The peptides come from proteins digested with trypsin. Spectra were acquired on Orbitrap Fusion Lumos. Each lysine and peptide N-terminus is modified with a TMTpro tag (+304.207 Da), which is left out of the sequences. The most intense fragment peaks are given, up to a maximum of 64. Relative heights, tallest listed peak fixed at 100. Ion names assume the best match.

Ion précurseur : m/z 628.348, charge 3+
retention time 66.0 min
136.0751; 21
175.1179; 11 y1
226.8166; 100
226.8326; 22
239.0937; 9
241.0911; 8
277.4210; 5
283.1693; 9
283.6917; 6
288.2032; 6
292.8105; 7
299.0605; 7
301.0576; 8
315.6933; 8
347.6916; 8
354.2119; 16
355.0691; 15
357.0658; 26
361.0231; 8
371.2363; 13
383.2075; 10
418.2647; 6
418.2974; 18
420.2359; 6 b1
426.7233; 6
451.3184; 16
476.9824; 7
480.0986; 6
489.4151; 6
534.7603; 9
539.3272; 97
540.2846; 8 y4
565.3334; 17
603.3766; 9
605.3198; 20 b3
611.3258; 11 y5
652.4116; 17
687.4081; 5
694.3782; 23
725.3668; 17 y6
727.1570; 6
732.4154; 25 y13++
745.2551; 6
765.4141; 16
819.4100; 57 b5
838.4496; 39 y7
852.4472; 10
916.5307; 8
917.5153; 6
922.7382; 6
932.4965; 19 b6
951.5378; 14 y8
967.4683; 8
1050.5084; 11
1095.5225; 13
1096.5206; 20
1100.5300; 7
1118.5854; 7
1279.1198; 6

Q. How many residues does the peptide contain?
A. It contains 14 residues.

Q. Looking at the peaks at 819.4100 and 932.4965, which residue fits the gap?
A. It works out to 113.0865, which fits leucine or isoleucine (L/I) (residue mass 113.0841).

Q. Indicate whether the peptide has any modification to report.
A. No modification to report.

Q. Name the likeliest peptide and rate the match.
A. DQGVDIILNAHVER
Assignment confidence: almost certain, 99%